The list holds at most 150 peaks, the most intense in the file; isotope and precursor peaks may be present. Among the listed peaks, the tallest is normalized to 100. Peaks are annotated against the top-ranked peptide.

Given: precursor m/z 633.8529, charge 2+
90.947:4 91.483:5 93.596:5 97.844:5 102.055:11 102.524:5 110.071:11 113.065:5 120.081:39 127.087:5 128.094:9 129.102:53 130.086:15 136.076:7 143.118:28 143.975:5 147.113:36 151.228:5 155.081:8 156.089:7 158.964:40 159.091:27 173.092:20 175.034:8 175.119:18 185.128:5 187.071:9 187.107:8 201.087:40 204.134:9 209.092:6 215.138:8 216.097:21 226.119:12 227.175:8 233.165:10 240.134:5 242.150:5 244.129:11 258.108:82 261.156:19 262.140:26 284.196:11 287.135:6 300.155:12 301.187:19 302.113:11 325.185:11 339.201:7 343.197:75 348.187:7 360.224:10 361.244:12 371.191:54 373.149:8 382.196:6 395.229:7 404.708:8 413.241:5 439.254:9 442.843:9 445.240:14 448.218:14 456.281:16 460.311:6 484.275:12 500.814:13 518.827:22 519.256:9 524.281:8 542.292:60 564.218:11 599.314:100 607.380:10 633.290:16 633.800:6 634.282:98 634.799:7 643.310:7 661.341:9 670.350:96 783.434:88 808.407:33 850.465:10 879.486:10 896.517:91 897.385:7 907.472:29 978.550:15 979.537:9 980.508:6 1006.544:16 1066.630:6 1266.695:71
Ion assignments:
imm. E 102.055
int. GP-CO 127.087
y1-H2O 129.102
y1-NH3 130.086
y1 147.113
int. GP 155.081
a2 173.092
int. IA 185.128
int. EG 187.071
y2-NH3 187.107
b2 201.087
y2 204.134
int. AGP 226.119
int. II 227.175
int. IAG 242.150
b3 258.108
int. GII 284.196
int. EGI 300.155
int. IAGP 339.201
a4 343.197
y4 348.187
b4 371.191
int. EGII 413.241
y5 445.240
a5 456.281
b5 484.275
y6-H2O 524.281
y6 542.292
y7 599.314
y8 670.350
y9 783.434
y10-NH3 879.486
y10 896.517
y12 1066.630
parent 1266.695
Leading candidate: AEGIIIAGPPGSGK
How sure: highly likely, 90%
PTMs: none
Elemental formula: C56H95N15O18
Calculated monoisotopic mass: 1265.6980 Da
Precursor mass error: -5.3 ppm
Explained intensity: 57%
Backbone bonds with an ion: 11 of 13
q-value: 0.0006
Protein match: Putative PilT domain protein/Type II secretion system protein E (NVIE_007780, A0A060HP73)
Residues: 261-274
Species: Nitrososphaera viennensis
Neutral mass: 1265.691 Da
Residues the ladder does not order: A1-E2, G11-S12

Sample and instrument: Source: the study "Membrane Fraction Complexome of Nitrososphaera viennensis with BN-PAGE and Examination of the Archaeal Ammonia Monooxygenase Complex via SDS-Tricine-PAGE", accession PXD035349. Source organism: Nitrososphaera viennensis EN76. Recorded for this sample: strain: EN76; material: membrane fraction; medium: freshwater medium with ammonium chloride and pyruvate; setting: continuous bioreactor culture; extract: n-dodecyl-beta-D-maltoside solubilised membrane proteins, gel bands. Protein cleavage by trypsin. Spectra from Q Exactive HF. Processing: isotope clusters collapsed and converted to charge 1; other peaks left as measured.